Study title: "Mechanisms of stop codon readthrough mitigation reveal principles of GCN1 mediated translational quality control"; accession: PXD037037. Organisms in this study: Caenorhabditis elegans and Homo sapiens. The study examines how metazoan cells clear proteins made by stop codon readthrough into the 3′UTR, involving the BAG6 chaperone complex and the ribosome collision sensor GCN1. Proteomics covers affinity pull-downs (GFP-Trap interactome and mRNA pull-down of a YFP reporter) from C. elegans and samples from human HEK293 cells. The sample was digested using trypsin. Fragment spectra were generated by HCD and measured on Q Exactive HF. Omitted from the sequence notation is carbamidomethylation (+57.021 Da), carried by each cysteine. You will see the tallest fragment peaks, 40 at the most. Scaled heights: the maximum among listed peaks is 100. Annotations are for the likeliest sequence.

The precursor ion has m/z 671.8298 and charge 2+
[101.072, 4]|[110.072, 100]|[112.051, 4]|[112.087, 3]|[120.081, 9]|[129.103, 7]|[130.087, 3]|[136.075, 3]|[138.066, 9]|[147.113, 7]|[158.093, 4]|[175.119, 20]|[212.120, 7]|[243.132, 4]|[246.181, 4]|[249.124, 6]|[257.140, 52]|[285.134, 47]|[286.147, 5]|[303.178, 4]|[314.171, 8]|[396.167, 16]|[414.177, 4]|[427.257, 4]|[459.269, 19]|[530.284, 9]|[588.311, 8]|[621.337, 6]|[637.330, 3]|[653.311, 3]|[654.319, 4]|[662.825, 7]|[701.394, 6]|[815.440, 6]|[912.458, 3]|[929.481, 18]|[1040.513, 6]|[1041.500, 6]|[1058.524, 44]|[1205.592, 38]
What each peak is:
175.119  y1 +R
303.178  y2 +Q
459.269  y4 +GV
588.311  y5 +E
701.394  y6 +L
815.440  y7 +N
929.481  y8 +N
1058.524  y9 +E
1205.592  y10 +F
285.134  b2 +HF
414.177  b3 +E
158.093  y1-NH3
912.458  y8-NH3
1040.513  y9-H2O
1041.500  y9-NH3
396.167  b3-H2O
257.140  a2
662.825  precursor-H2O^2
243.132  internal LE
101.072  imm Q
110.072  imm H
112.087  imm R-NH3
120.081  imm F
Peptide call: HFENNLEGVQR
Confidence in the match: confident
Could also be: none
Explained intensity: 82%
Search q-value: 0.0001
Species: Caenorhabditis elegans